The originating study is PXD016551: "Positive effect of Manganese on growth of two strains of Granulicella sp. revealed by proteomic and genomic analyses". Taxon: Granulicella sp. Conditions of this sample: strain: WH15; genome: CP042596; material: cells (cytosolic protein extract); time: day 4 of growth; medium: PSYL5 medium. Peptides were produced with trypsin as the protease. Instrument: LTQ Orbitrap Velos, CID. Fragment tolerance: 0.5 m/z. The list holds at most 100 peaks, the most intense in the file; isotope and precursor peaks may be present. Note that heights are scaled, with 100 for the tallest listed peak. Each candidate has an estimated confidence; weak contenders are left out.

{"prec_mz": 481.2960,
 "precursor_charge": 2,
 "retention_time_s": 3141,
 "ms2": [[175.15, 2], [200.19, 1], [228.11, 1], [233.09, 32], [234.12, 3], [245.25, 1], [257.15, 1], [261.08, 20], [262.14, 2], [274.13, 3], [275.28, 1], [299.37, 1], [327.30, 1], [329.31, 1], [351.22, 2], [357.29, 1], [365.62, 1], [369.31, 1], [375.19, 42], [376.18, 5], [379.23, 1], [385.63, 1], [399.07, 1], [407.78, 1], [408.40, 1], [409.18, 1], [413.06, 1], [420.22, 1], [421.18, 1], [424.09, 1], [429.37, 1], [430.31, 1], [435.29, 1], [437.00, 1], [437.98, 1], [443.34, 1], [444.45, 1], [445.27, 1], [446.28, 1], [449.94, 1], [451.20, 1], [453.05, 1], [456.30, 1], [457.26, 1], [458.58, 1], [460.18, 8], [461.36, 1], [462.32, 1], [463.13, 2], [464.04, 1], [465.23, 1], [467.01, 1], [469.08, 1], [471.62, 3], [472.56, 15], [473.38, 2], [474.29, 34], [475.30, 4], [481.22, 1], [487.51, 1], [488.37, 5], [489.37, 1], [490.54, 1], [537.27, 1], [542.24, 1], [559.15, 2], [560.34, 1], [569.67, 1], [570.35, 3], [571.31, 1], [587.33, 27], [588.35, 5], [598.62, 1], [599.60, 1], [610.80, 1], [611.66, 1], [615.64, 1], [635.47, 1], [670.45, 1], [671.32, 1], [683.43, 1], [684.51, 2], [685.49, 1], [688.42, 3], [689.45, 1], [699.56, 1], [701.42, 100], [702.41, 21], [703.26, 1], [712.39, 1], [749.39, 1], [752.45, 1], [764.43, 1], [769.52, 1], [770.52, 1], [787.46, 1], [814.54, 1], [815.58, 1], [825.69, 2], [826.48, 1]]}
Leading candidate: FINLVTVR
P(correct): 0.99
Not ruled out: -
Order taken from the database: F1-I2, N3-L4, V5-T6, V7-R8
Peak identities: 233.09 (a2); 261.08 (b2); 274.13 (y2); 375.19 (y3 or b3); 460.18 (a4); 472.56 (p-H2O 2+); 474.29 (y4); 475.30 (y4 M+1); 488.37 (b4); 489.37 (b4 M+1); 587.33 (y5 or b5); 688.42 (b6); 689.45 (b6 M+1); 701.42 (y6); 702.41 (y6 M+1)